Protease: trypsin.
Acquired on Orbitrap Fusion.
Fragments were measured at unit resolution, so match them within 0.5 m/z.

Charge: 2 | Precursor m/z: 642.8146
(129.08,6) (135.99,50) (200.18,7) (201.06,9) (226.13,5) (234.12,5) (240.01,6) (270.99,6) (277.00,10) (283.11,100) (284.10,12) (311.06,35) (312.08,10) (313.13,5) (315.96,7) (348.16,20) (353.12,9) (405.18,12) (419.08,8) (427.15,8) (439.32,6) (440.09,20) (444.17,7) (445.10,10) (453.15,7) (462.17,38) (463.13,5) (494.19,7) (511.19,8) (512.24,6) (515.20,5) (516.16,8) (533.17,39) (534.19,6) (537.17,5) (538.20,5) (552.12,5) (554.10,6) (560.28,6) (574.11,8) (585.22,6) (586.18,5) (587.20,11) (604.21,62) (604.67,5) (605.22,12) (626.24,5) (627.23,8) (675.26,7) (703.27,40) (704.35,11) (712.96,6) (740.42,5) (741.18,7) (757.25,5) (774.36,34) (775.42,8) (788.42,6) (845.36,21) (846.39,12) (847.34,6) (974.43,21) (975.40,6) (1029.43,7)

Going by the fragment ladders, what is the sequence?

With m/z 642.8146 and charge 2+, the precursor has a neutral mass of 1283.615 Da.

y ladder, starting at 19.018 for water plus a proton, read from the C-terminus:
y2 234.12: +215.10 = a gap, perhaps K/Q + S, or N + T
y3 348.16: +114.04 = N
y4 405.18: +57.02 = G
y5 462.17: +56.99 = G
y6 533.17: +71.00 = A
y7 604.21: +71.04 = A
y8 703.27: +99.06 = V
y9 774.36: +71.09 = A
y10 845.36: +71.00 = A
y11 974.43: +129.07 = E
Mass difference, last y ion to MH+: 310.19 = a gap, perhaps F + Y, or M(+15.99) + Y

b ladder from the N-terminus, baseline proton = 1.007:
b2 311.06: +310.05 = a gap, perhaps F + Y, or M(+15.99) + Y
b3 440.09: +129.03 = E
b4 511.19: +71.10 = A

Together the steps give (310.05 Da)EAAVAAGGN(215.10 Da), with each open stretch written as its mass.

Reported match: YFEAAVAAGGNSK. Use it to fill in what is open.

YF weighs 310.132, for the gap of 310.05.
SK weighs 215.127, for the gap of 215.10.
The peptide's calculated mass is 1283.615 Da.

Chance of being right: 0.99
Ions assigned: y1-H2O 129.08 | y2 234.12 | a2 283.11 | b2 311.06 | y3 348.16 | y4 405.18 | b3 440.09 | y5-H2O 444.17 | y5-NH3 445.10 | y5 462.17 | y5 13C 463.13 | b4 511.19 | y6-H2O 515.20 | y6-NH3 516.16 | y6 533.17 | y6 13C 534.19 | a5 554.10 | y7-NH3 587.20 | y7 604.21 | y8 703.27 | y8 13C 704.35 | y9-NH3 757.25 | y9 774.36 | y9 13C 775.42 | y10 845.36 | y10 13C 846.39 | y11 974.43 | y11 13C 975.40